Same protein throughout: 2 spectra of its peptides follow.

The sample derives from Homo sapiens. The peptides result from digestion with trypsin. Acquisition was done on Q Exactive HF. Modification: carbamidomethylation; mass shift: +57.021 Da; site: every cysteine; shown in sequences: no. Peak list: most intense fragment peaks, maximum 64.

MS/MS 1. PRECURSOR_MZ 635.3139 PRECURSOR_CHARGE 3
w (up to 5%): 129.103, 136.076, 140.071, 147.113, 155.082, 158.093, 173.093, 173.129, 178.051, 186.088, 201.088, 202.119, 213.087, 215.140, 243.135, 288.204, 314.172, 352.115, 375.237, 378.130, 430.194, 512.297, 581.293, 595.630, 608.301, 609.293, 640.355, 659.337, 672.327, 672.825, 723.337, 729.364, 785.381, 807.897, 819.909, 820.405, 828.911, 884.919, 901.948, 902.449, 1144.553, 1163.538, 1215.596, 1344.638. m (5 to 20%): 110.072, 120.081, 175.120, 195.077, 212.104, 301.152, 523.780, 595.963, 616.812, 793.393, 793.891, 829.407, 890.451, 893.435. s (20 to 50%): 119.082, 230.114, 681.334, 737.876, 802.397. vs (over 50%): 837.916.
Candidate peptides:
- TQAEIEADRSYQHSLR (99%)
Peaks accounted for: 175.120: y1 +R; 288.204: y2 +L; 375.237: y3 +S; 512.297: y4 +H; 640.355: y5 +Q; 890.451: y7 +SY; 523.780: y8 2+ +R; 581.293: y9 2+ +D; 616.812: y10 2+ +A; 681.334: y11 2+ +E; 737.876: y12 2+ +I; 802.397: y13 2+ +E; 837.916: y14 2+ +A; 901.948: y15 2+ +Q; 230.114: b2 +TQ; 301.152: b3 +A; 430.194: b4 +E; 672.327: b6 +IE; 158.093: y1-NH3; 1144.553: y9-NH3; 1215.596: y10-NH3; 608.301: y10-NH3 2+; 1344.638: y11-NH3; 672.825: y11-NH3 2+; 729.364: y12-NH3 2+; 793.393: y13-H2O 2+; 793.891: y13-NH3 2+; 828.911: y14-H2O 2+; 829.407: y14-NH3 2+; 893.435: y15-NH3 2+; 212.104: b2-H2O; 213.087: b2-NH3; 202.119: a2; 173.093: internal AE-CO; 201.088: internal AE; 215.140: internal EI-CO; 243.135: internal EI; 314.172: internal AEI; 110.072: imm H; 136.076: imm Y; 902.449: y15 2+ isotope

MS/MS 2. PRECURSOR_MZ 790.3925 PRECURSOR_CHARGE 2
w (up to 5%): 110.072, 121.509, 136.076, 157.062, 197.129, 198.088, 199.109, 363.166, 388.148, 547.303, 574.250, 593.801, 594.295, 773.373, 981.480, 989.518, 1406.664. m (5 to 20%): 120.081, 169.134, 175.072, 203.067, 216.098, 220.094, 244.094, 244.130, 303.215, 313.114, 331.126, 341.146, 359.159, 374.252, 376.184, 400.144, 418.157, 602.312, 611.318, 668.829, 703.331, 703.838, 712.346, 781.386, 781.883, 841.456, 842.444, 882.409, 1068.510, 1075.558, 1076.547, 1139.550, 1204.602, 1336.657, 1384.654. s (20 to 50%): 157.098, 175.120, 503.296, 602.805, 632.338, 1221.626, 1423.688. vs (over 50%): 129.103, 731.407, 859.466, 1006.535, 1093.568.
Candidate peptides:
- GVSDQSFQVEEAKR (99%)
Peaks accounted for: 175.120: y1 +R; 303.215: y2 +K; 374.252: y3 +A; 503.296: y4 +E; 632.338: y5 +E; 731.407: y6 +V; 859.466: y7 +Q; 1006.535: y8 +F; 1093.568: y9 +S; 1221.626: y10 +Q; 611.318: y10 2+; 1336.657: y11 +D; 668.829: y11 2+; 1423.688: y12 +S; 712.346: y12 2+; 157.098: b2 +GV; 244.130: b3 +S; 359.159: b4 +D; 574.250: b6 +QS; 703.331: b13 2+; 841.456: y7-H2O; 842.444: y7-NH3; 989.518: y8-NH3; 1075.558: y9-H2O; 1076.547: y9-NH3; 1204.602: y10-NH3; 602.312: y10-H2O 2+; 602.805: y10-NH3 2+; 1406.664: y12-NH3; 703.838: y12-NH3 2+; 341.146: b4-H2O; 129.103: a2; 781.386: p-H2O 2+; 781.883: p-NH3 2+; 175.072: internal SD-CO; 198.088: internal QS-H2O; 203.067: internal SD; 216.098: internal QS; 244.094: internal DQ; 313.114: internal SDQ-H2O; 331.126: internal SDQ; 363.166: internal QSF; 418.157: internal SDQS; 120.081: imm F

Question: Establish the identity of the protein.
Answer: Laminin subunit gamma-2 (LAMC2, Q13753).

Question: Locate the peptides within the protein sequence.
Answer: TQAEIEADRSYQHSLR (835-850), GVSDQSFQVEEAKR (860-873).

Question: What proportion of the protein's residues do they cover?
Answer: 3% of the sequence (30 out of 1193 residues).